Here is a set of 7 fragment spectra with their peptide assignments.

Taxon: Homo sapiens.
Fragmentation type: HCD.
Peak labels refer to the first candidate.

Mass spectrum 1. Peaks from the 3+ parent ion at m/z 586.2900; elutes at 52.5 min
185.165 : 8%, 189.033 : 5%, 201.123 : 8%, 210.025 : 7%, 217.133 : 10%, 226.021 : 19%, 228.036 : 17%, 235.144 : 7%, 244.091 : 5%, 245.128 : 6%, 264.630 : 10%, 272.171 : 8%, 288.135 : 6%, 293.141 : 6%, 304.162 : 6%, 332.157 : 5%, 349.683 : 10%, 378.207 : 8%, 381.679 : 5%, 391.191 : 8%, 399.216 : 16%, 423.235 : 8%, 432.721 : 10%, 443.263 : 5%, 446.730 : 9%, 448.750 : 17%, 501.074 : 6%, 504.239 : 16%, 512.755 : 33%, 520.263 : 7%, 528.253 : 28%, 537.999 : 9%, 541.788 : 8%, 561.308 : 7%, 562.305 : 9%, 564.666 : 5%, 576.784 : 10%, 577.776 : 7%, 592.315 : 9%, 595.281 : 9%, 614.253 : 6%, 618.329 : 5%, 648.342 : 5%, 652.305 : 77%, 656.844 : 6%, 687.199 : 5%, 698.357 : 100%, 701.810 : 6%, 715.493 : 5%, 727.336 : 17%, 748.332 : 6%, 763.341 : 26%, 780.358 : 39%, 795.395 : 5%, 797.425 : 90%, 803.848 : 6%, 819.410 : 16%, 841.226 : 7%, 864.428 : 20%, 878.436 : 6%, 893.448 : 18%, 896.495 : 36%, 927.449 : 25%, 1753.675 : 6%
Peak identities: 698.36 y6, 797.43 y7, 896.50 y8, 528.25 y4, 448.75 y8^2, 399.22 y7^2, 349.68 y6^2, 264.63 y4^2, 592.32 y10^2, 541.79 y9^2, 391.19 y3, 304.16 y2, 293.14 y5^2
Possible peptides:
#1 [+42.0106]-KDC[+57.0215]GATWVVLGHSER 98%
Modifications: acetylation on the N-terminus and carbamidomethylation on C3
Mass error: +6.8 ppm
Protein match: Triosephosphate isomerase (TPI1, P60174)
Species: Homo sapiens
Observed mass: 1755.848 Da

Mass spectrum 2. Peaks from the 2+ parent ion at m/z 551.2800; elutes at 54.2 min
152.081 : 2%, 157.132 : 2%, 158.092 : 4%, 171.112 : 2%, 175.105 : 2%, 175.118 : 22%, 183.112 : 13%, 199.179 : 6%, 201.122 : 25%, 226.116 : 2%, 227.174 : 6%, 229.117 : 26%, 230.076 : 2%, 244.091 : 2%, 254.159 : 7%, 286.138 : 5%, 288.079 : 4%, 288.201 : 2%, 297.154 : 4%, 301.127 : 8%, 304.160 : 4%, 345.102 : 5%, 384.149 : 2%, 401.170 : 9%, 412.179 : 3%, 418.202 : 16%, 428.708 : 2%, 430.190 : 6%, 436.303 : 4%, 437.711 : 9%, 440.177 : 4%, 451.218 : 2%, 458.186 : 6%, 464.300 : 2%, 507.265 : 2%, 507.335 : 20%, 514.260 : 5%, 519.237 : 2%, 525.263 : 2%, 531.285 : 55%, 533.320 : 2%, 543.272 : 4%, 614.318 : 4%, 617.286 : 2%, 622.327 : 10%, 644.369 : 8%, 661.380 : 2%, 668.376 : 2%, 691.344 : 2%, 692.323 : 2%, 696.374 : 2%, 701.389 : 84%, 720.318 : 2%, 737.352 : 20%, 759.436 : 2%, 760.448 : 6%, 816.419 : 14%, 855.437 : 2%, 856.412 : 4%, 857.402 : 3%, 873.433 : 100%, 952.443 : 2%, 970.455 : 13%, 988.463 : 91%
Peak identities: 873.43 y8, 988.46 y9, 701.39 y6, 531.29 y4, 229.12 b2, 201.12 a2, 175.12 y1, 418.20 y3, 816.42 y7, 970.46 y9-18, 644.37 y5, 199.18 int. IL-28, 458.19 b5, 430.19 a5, 227.17 int. IL, 345.10 int. DGDG, 514.26 y4-17, 286.14 b3, 158.09 y1-17, 856.41 y8-17, 304.16 y2, 440.18 b5-18, 288.08 int. DGD, 428.71 y8-17^2, 171.11 int. GI, 244.09 int. NE, 230.08 int. GDG
Possible peptides:
#1 IDGDGILNER 99%
Modifications: none
Mass error: -0.7 ppm
Protein match: Thrombospondin-1 (THBS1, P07996)
Species: Homo sapiens
Observed mass: 1100.545 Da

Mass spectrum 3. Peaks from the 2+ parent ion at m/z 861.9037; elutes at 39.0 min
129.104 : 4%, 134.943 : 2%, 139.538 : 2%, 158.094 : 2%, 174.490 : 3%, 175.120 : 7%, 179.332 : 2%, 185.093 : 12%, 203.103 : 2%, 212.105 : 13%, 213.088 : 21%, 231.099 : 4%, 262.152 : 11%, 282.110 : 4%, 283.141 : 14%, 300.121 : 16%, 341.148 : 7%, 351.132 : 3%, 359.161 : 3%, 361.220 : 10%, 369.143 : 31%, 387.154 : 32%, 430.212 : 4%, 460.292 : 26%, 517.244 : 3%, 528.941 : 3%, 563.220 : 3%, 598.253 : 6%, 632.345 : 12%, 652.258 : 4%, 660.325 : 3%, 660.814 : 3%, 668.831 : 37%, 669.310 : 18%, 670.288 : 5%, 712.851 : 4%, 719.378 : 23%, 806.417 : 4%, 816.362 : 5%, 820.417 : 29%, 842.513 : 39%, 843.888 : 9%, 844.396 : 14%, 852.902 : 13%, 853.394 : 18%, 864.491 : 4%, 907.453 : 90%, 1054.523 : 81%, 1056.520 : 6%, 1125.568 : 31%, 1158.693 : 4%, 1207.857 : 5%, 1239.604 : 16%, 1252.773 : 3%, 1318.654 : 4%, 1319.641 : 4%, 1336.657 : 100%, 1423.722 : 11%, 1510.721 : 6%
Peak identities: 1336.66 y13, 907.45 y9, 1054.52 y10, 668.83 y13^2, 387.15 b4, 369.14 b4-18, 1125.57 y11, 820.42 y8, 460.29 y4, 719.38 y7, 213.09 b2, 853.39 precursor-17^2, 300.12 b3, 1239.60 y12, 283.14 int. PNA, 852.90 precursor-18^2, 212.11 int. PN, 185.09 a2, 632.35 y6, 262.15 y2, 361.22 y3, 175.12 y1, 1510.72 y15, 598.25 b6, 816.36 b8, 1319.64 y13-17, 1318.65 y13-18, 282.11 b3-18, 652.26 b7-17, 430.21 int. PNAF, 517.24 int. PNAFS, 359.16 a4, 660.33 y13-17^2, 158.09 y1-17
Possible peptides:
#1 PDSSPNAFSTSGDVVSR 99%
Modifications: none
Mass error: +4.2 ppm
Protein match: Protein salvador homolog 1 (SAV1, Q9H4B6)
Species: Homo sapiens
Observed mass: 1721.793 Da

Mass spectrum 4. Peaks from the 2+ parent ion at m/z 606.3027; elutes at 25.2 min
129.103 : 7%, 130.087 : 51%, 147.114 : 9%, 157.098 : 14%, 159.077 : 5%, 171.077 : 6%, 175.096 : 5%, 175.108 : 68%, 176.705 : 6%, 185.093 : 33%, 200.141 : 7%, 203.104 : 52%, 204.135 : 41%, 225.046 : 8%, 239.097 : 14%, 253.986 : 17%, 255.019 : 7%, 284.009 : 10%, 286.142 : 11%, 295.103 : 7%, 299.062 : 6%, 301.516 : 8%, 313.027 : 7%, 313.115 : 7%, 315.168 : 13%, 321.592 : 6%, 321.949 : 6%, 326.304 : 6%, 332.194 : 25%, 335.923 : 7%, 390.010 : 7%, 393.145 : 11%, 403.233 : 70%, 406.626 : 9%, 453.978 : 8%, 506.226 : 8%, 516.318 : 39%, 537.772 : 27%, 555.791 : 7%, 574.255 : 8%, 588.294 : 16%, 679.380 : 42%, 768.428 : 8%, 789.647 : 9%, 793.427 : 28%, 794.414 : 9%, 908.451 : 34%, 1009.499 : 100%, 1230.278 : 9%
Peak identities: 1009.50 y9, 403.23 y4, 175.11 a2, 203.10 b2, 130.09 y1-17, 679.38 y6, 204.14 y2, 516.32 y5, 908.45 y8, 185.09 b2-18, 793.43 y7, 332.19 y3, 315.17 y3-17, 286.14 b3-18, 393.15 int. DNY, 147.11 y1, 506.23 int. DNYI, 129.10 y1-18
Possible peptides:
#1 TTTDNYIAQGK 99%
Modifications: none
Mass error: +6.5 ppm
Protein match: tRNA (guanine(27)-N(2))-dimethyltransferase (TRMT1L, Q7Z2T5)
Species: Homo sapiens
Observed mass: 1210.591 Da

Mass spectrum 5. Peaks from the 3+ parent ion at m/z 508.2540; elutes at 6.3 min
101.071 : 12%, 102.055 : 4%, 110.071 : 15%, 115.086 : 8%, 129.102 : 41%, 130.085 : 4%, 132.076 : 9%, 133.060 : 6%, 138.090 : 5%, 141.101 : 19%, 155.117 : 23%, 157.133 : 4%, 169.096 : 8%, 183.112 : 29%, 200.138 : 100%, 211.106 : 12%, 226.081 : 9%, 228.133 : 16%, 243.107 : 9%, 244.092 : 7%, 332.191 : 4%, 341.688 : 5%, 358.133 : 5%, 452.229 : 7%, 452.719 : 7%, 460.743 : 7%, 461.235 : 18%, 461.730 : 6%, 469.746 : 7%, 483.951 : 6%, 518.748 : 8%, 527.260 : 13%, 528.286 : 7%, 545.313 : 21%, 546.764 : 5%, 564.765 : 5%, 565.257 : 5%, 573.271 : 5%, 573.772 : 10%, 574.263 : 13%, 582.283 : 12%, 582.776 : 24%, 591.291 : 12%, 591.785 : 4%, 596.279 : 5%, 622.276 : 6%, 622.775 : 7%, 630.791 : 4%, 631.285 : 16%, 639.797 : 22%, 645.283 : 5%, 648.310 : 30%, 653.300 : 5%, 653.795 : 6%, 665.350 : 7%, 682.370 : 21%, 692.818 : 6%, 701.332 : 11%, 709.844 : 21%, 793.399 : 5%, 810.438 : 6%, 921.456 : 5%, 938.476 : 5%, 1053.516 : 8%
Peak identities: 200.14 a2, 648.31 y11^2, 582.78 y10-17^2, 639.80 y11-17^2, 545.31 y5, 682.37 y6, 461.24 y8-17^2, 228.13 b2, 110.07 imm. H, 527.26 y9^2, 211.11 b2-17, 591.29 y10^2, 582.28 y10-18^2, 101.07 imm. Q, 243.11 int. NQ, 518.75 y9-17^2, 1053.52 y9, 665.35 y6-17, 528.29 y5-17, 469.75 y8^2, 244.09 int. QD, 133.06 y1, 341.69 y6^2, 938.48 y8, 793.40 y7-17, 596.28 b10^2, 358.13 int. NQD, 921.46 y8-17, 332.19 y3
Possible peptides:
#1 NLNQDQQHGRKAN 99%
Modifications: none
Mass error: +0.3 ppm
Protein match: Semenogelin-1 (SEMG1, P04279)
Species: Homo sapiens
Observed mass: 1521.740 Da

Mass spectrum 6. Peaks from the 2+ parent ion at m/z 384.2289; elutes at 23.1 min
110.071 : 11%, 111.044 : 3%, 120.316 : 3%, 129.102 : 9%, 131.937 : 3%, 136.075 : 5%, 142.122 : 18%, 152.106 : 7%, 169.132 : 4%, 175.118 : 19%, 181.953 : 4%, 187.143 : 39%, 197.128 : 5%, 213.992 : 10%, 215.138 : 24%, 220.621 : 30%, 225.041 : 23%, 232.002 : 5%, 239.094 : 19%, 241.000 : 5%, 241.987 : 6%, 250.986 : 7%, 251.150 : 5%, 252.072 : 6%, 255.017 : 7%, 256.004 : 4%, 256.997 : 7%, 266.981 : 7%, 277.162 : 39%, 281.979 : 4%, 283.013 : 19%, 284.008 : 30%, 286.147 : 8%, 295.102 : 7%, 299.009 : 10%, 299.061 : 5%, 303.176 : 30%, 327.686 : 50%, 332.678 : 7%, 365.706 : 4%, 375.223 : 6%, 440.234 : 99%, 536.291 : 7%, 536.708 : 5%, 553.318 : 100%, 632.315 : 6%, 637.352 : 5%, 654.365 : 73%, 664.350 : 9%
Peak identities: 553.32 y4, 440.23 y3, 654.37 y5, 327.69 y5^2, 277.16 y4^2, 187.14 a2, 303.18 y2, 215.14 b2, 175.12 y1, 110.07 imm. H, 286.15 y2-17, 536.29 y4-17, 375.22 precursor-18^2, 197.13 b2-18, 251.15 int. LH
Possible peptides:
#1 LTLHQR 90%
#2 LTIHQR 5%
These differ only by I and L, which have the same mass.
Modifications: none
Mass error: -2.2 ppm
Observed mass: 766.443 Da

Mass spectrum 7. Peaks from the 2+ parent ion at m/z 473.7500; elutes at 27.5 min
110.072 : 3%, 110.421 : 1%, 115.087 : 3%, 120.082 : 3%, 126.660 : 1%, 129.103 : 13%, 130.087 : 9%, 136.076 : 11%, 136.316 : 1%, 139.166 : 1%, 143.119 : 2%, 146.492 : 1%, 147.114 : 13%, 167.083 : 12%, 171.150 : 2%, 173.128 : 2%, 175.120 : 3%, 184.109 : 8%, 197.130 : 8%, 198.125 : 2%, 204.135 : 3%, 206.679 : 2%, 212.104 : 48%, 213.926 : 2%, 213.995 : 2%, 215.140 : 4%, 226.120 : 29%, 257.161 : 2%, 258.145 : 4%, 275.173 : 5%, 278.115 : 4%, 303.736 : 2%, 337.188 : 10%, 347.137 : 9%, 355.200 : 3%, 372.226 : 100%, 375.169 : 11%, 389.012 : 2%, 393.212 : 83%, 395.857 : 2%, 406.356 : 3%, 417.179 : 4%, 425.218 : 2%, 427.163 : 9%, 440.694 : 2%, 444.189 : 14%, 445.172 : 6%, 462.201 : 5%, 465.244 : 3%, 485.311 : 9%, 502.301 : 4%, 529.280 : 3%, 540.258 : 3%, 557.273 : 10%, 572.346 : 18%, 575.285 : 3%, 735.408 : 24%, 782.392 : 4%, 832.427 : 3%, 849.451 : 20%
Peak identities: 372.23 y3, 212.10 b2, 226.12 int. PQ, 735.41 y6, 849.45 y7, 572.35 y5, 444.19 b4-18, 147.11 y1, 129.10 y1-18, 136.08 imm. Y, 375.17 b3, 557.27 b5-18, 485.31 y4, 130.09 y1-17, 184.11 a2, 445.17 b4-17, 462.20 b4, 275.17 y2, 258.15 y2-17, 782.39 b7-18, 278.12 int. NY, 465.24 precursor-17^2, 355.20 y3-17, 832.43 y7-17, 575.29 b5, 198.13 int. PQ-28, 257.16 y2-18
Possible peptides:
#1 PNYSIPQK 90%
Modifications: none
Mass error: -6.9 ppm
Protein match: tRNA (guanine(27)-N(2))-dimethyltransferase (TRMT1L, Q7Z2T5)
Species: Homo sapiens
Observed mass: 945.485 Da